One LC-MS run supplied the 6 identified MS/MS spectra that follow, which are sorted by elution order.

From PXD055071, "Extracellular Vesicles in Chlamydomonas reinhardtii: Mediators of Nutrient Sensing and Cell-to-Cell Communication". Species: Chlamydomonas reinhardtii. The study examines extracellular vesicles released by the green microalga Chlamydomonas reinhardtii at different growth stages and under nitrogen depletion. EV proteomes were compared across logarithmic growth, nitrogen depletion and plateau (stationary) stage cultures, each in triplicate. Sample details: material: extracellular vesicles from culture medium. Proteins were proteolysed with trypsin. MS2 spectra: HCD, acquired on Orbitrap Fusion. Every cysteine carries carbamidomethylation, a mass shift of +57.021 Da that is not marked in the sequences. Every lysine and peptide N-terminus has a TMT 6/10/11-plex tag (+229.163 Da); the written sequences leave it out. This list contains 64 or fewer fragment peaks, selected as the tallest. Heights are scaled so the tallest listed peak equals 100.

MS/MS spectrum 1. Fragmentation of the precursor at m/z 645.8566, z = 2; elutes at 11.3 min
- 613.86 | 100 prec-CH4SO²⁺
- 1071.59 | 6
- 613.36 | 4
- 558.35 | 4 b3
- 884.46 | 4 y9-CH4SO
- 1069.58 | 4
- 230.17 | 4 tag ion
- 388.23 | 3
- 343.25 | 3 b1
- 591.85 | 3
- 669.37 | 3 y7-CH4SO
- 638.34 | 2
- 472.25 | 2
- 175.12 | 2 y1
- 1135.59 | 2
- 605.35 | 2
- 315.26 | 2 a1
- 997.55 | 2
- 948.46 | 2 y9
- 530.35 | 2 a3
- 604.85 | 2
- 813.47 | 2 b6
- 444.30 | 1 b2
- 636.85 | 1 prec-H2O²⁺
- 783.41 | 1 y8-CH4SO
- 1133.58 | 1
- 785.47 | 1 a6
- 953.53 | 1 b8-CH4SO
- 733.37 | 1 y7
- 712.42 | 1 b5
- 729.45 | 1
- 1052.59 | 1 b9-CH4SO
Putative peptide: LTNPGTM(ox)GVR
Match probability: 0.90
Other contenders: none close

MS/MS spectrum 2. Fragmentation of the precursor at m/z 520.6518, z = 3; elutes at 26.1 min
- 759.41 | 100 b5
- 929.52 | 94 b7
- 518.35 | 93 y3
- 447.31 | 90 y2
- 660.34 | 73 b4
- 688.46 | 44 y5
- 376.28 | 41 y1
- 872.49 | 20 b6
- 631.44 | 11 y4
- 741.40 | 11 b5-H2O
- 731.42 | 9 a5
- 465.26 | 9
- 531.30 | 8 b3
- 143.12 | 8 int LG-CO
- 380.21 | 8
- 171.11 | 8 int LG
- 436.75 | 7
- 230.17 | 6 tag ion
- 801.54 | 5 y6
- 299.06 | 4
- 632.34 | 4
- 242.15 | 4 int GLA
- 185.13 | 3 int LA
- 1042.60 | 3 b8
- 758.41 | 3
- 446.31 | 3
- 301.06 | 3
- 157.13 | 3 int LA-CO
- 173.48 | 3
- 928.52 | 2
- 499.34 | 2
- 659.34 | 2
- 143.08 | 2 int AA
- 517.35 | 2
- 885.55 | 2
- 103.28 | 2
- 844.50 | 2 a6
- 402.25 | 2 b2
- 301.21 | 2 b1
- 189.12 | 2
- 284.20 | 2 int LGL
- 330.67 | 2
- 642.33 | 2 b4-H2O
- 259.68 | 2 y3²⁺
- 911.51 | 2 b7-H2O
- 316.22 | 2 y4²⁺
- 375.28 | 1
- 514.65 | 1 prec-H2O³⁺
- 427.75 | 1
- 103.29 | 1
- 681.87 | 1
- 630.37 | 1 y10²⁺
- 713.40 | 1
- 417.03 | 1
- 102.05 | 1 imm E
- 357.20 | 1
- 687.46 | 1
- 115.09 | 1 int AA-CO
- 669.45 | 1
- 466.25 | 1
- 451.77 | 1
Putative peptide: ATEEVLGLAAK
Match probability: 0.99
Other contenders: none close

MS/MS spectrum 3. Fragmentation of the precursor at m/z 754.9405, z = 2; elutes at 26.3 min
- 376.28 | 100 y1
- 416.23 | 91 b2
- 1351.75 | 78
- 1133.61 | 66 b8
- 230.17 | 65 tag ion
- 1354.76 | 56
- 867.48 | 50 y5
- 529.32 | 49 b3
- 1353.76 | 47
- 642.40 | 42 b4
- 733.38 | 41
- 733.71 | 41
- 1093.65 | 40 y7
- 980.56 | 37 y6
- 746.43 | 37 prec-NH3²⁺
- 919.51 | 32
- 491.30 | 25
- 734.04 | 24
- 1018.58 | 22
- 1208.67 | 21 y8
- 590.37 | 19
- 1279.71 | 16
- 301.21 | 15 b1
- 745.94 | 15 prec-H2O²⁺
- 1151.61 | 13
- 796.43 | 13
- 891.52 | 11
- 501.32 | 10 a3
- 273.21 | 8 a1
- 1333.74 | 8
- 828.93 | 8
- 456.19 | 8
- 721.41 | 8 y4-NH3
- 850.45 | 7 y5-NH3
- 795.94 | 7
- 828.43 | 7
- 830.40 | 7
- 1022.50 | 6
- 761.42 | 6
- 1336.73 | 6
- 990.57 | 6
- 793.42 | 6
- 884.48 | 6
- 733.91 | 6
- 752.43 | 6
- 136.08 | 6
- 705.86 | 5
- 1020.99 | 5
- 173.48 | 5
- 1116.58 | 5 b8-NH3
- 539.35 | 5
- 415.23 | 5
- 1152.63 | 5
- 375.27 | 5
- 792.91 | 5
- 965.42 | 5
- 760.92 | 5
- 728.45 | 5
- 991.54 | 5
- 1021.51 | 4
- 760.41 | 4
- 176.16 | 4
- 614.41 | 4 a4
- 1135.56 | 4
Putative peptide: ADILEFTNK
Match probability: 0.90
Other contenders: none close

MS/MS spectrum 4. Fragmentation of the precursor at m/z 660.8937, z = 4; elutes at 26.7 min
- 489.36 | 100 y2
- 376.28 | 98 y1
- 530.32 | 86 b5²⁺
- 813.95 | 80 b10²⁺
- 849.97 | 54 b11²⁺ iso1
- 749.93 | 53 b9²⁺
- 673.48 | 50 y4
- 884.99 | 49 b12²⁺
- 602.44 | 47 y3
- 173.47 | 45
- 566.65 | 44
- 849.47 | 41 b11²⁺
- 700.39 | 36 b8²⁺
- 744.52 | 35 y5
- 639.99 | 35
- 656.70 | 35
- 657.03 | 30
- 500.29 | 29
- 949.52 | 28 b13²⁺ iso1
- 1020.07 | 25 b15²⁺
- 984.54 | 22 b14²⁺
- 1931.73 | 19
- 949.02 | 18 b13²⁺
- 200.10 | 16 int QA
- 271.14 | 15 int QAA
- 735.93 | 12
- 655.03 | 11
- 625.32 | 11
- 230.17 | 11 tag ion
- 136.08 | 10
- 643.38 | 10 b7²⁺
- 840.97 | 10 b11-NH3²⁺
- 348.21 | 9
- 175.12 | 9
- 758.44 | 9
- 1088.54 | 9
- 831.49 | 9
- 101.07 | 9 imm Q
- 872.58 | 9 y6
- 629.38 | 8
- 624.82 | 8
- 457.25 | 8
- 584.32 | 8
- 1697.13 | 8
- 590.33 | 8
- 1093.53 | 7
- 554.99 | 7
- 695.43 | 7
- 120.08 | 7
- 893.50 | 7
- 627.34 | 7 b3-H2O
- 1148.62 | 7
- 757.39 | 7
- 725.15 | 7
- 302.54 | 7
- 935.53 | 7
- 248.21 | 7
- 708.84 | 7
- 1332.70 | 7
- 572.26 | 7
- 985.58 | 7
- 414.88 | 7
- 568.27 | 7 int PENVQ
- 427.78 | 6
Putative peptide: TWQGKPENVQAAQAALLK
Match probability: 0.99
Other contenders: none close

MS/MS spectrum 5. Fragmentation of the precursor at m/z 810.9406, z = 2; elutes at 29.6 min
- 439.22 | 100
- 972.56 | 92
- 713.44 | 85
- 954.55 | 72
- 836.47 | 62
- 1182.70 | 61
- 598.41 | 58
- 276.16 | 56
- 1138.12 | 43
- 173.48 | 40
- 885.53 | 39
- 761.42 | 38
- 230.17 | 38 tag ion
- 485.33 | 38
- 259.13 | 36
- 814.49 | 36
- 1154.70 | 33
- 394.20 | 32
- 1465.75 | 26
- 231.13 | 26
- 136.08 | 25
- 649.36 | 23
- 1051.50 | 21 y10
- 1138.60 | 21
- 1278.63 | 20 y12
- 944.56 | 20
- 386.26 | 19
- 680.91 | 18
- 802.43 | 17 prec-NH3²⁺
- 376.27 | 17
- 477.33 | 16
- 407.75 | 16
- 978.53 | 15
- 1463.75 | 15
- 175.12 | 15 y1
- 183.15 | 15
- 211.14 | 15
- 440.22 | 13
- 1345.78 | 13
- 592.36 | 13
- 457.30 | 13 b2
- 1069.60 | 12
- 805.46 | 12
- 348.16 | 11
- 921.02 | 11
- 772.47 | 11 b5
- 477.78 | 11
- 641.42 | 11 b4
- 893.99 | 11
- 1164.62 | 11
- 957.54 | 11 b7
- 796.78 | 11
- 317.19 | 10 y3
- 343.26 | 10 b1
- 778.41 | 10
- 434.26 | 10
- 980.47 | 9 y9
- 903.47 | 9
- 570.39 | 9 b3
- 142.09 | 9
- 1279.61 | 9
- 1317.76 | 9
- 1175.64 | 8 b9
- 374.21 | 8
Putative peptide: LNIAMGQFAEAAR
Match probability: 0.90
Other contenders: none close

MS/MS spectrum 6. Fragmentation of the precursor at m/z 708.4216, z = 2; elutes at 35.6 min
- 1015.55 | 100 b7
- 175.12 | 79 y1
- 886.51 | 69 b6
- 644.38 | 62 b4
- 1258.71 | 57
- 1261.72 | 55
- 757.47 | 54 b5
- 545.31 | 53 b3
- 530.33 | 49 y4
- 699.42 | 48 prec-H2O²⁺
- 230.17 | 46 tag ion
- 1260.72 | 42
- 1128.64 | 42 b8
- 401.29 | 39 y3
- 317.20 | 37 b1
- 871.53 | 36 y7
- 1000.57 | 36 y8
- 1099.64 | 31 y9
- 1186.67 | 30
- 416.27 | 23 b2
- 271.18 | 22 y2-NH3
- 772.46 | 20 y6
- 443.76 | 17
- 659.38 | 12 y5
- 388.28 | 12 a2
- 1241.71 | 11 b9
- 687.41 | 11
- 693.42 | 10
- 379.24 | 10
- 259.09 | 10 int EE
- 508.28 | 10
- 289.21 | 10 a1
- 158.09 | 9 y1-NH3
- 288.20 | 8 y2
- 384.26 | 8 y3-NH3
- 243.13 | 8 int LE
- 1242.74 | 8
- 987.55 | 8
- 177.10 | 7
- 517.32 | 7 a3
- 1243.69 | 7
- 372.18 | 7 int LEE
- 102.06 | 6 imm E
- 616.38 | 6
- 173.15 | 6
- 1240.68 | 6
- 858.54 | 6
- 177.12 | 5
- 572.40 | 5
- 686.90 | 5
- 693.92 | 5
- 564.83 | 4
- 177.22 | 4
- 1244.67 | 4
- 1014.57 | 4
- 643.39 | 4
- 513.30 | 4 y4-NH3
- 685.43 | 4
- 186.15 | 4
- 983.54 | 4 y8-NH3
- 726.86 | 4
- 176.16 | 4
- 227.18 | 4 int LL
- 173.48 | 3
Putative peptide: SVEVLEELLR
Match probability: 0.99
Other contenders: none close